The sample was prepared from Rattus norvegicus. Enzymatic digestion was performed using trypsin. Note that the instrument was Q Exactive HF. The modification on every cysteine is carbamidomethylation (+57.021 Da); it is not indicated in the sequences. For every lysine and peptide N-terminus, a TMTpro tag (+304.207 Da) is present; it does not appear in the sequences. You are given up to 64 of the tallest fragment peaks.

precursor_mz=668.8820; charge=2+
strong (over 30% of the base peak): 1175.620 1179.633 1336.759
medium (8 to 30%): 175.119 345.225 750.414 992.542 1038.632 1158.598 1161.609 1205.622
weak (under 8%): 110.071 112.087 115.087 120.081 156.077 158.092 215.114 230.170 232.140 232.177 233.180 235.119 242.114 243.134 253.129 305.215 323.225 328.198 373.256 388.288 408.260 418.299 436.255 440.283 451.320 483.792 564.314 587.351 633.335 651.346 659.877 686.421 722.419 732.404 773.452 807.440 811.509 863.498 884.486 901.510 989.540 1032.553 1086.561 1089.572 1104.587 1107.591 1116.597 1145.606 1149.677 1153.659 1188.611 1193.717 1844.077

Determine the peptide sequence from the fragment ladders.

The precursor appears at m/z 668.8820 with charge 2+; its neutral mass is 1335.749 Da.

Starting from water plus a proton (19.018), the y series reads from the C-terminus:
y1 175.119: +156.101 = R
y2 232.140: +57.021 = G
y3 345.225: +113.085 = L/I
y5 587.351: +242.126 = a mass that would fit E + L/I
y6 686.421: +99.070 = V
y7 773.452: +87.031 = S
y8 901.510: +128.058 = Q
Mass difference, last y ion to MH+: 435.25 = M with the terminal +304.21

From the N-terminus, the b series, with one proton (1.007) as its origin:
b1 436.255: +435.248 = M with the terminal +304.21
b2 564.314: +128.059 = Q
b3 651.346: +87.032 = S
b4 750.414: +99.068 = V
b5 863.498: +113.084 = L/I
b6 992.542: +129.044 = E
Delta (MH+ - H2O - last b): 326.20 = an unassigned stretch

This spectrum was matched to MQSVIELGR, which has a computed mass of 1335.751 Da. The ladders do not distinguish L from I.

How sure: firm, 99%
Explained peaks: 112.09 Imm-R-NH3, 158.09 y1-NH3, 175.12 y1, 215.11 y2-NH3, 232.14 y2, 305.22 whole tag, 328.20 y3-NH3, 345.23 y3, 408.26 a1, 436.26 b1, 564.31 b2, 587.35 y5, 633.34 b3-H2O, 651.35 b3, 659.88 precursor-H2O^2, 686.42 y6, 722.42 a4, 732.40 b4-H2O, 750.41 b4, 773.45 y7, 863.50 b5, 884.49 y8-NH3, 901.51 y8, 992.54 b6, 1336.76 precursor